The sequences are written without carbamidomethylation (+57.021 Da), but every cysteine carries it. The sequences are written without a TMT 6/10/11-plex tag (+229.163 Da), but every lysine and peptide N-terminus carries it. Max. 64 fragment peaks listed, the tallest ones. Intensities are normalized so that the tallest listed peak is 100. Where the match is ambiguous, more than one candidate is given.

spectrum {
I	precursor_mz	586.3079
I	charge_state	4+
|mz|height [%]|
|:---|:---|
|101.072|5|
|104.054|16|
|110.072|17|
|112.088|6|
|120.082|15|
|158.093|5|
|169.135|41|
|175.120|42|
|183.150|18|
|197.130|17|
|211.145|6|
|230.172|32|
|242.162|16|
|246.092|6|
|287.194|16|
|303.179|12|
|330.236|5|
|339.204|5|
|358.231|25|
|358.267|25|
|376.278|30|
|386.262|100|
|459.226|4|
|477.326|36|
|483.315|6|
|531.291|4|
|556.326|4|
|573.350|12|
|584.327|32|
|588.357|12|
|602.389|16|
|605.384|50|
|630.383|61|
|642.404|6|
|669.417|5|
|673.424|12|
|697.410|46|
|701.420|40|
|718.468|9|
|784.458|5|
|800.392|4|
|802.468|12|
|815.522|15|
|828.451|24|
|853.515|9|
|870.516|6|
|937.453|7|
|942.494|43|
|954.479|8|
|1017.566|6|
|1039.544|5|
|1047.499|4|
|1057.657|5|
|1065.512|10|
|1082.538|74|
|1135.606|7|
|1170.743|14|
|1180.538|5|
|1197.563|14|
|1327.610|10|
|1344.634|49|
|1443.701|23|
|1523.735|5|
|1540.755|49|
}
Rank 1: GVPFATPVFDGAHEDEIRR
Assignment confidence: almost certain
Precursor error: +0.3 ppm | Intensity explained: 61% | Backbone bonds with an ion: 13 of 18 | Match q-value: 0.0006 | Organism: Cupriavidus necator | Observed mass: 2341.202 Da | Order not fixed by the main ion series: G11-A12, H13-D15, E16-R18
Annotated peaks: 386.262 = b2 | 1082.538 = y9 | 630.383 = b4 | 1540.755 = y13 | 1344.634 = y11 | 175.120 = y1 | 169.135 = internal VP-28 | 701.420 = b5 | 230.172 = tag ion | 358.267 = a2 | 1443.701 = y12 | 110.072 = immonium H | 197.130 = internal VP | 602.389 = a4 | 287.194 = b1 | 120.082 = immonium F | 1197.563 = y10 | 573.350 = y4 | 802.468 = b6 | 673.424 = a5 | 1327.610 = y11-17 | 1065.512 = y9-17 | 954.479 = y7 | 937.453 = y7-17 | 112.088 = immonium R-17 | 483.315 = b3 | 784.458 = b6-18 | 1523.735 = y13-17 | 1180.538 = y10-17 | 158.093 = y1-17 | 459.226 = internal PVFD | 556.326 = y4-17 | 800.392 = y6-17

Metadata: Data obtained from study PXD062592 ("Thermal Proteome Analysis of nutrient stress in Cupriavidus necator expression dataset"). Source organism: Cupriavidus necator H16. The sample: strain: H16; material: cells. Proteolysis: trypsin. The spectra were recorded on Q Exactive. These are deconvoluted peaks, so an ion of higher charge, the precursor included, can appear at its 1+ m/z.